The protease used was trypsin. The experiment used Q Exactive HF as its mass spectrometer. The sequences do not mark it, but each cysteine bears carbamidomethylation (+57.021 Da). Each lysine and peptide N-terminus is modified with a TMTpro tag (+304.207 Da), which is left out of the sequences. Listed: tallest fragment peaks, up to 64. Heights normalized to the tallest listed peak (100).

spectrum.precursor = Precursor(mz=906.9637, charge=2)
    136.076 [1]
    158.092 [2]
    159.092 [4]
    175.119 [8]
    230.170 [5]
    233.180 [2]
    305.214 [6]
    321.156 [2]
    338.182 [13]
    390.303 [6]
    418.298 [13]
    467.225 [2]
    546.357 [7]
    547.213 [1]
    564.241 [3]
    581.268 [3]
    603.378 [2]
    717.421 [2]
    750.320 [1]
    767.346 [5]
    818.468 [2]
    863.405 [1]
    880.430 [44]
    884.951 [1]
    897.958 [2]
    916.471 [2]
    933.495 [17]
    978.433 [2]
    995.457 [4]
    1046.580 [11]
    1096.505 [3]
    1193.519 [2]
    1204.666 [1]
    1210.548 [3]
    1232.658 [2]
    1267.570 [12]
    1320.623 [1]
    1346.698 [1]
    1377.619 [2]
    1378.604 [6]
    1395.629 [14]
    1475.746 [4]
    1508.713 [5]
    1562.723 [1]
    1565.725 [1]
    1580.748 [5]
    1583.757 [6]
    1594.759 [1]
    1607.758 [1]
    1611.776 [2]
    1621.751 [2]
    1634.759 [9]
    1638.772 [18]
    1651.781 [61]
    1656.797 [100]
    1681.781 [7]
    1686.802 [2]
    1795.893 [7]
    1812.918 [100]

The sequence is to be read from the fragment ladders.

Given a precursor m/z of 906.9637 and a charge of 2+, the neutral mass equals 1811.913 Da.

y series | from C-terminus | start H2O + H+ (19.018):
y1 175.119: +156.101 = R
y2 338.182: +163.063 = Y
y3 467.225: +129.043 = E
y4 581.268: +114.043 = N
y5 767.346: +186.078 = W
y6 880.430: +113.084 = L/I
y7 995.457: +115.027 = D
y8 1096.505: +101.048 = T
y9 1210.548: +114.043 = N
y10 1267.570: +57.022 = G
y11 1395.629: +128.059 = Q
Mass difference, last y ion to MH+: 417.29 = L/I with the terminal +304.21

b ladder, starting at 1.007 for a proton, read from the N-terminus:
b1 418.298: +417.291 = L/I with the terminal +304.21
b2 546.357: +128.059 = Q
b3 603.378: +57.021 = G
b4 717.421: +114.043 = N
b5 818.468: +101.047 = T
b6 933.495: +115.027 = D
b7 1046.580: +113.085 = L/I
b8 1232.658: +186.078 = W
b9 1346.698: +114.040 = N
b10 1475.746: +129.048 = E
Last b -> MH+ - H2O (whole peptide): 319.16 = a gap that fits R + Y (order open)

Record: peptide LQGNTDLWNEYR, matched; mass 1811.913 Da, calculated. These steps cannot tell L from I.

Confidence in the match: 0.99
Ions assigned:
mz,ion
136.076,imm Y
158.092,y1-NH3
159.092,imm W
175.119,y1
305.214,whole tag
321.156,y2-NH3
338.182,y2
390.303,a1
418.298,b1
467.225,y3
546.357,b2
564.241,y4-NH3
581.268,y4
603.378,b3
717.421,b4
750.320,y5-NH3
767.346,y5
818.468,b5
863.405,y6-NH3
880.430,y6
897.958,precursor-H2O++
916.471,b6-NH3
933.495,b6
978.433,y7-NH3
995.457,y7
1046.580,b7
1096.505,y8
1193.519,y9-NH3
1204.666,a8
1210.548,y9
1232.658,b8
1267.570,y10
1346.698,b9
1377.619,y11-H2O
1378.604,y11-NH3
1395.629,y11
1475.746,b10
1812.918,precursor